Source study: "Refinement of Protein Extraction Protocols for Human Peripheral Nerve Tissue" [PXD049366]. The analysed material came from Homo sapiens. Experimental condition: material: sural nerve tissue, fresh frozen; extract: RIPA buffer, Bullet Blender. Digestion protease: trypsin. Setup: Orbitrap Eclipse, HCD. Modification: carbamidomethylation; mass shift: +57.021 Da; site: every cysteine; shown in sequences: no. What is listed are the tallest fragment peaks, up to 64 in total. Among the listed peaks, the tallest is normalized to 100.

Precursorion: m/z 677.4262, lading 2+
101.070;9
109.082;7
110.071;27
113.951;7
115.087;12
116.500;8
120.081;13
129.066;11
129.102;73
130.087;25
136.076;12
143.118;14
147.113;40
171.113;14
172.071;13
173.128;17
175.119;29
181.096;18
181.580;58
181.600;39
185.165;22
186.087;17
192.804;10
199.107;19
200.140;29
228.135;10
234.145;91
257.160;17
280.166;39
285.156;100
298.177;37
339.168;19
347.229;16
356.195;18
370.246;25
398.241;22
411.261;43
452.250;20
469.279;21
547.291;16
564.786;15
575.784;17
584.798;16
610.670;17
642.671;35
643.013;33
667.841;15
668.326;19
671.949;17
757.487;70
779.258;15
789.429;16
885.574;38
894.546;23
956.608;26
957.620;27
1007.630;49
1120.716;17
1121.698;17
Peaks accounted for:
147.113: y1 +K
234.145: y2 +S
347.229: y3 +I
757.487: y7
885.574: y8 +K
956.608: y9 +A
171.113: b2 +LG
285.156: b3 +N
398.241: b4 +L
469.279: b5 +A
894.546: b9
1007.630: b10 +I
1120.716: b11 +I
129.102: y1-H2O
130.087: y1-NH3
370.246: y7-H2O++
452.250: b5-NH3
143.118: a2
257.160: a3
172.071: int. GN
181.096: int. PT-H2O
199.107: int. PT
200.140: int. AK
228.135: int. NL
280.166: int. PTV-H2O
298.177: int. PTV
356.195: int. GNLA
411.261: int. PTVI
957.620: y9 isotope
Putative peptide: LGNLAKPTVIISK
Estimated confidence: very strong
Other possibilities: none in contention
Modified residues: none | Calculated monoisotopic mass: 1352.8391 Da | Intensity explained: 63% | Bonds covered: 9 of 12 | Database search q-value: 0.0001 | Precursor neutral mass: 1352.838 Da | Stretches of unproven order: L1-G2, P7-V9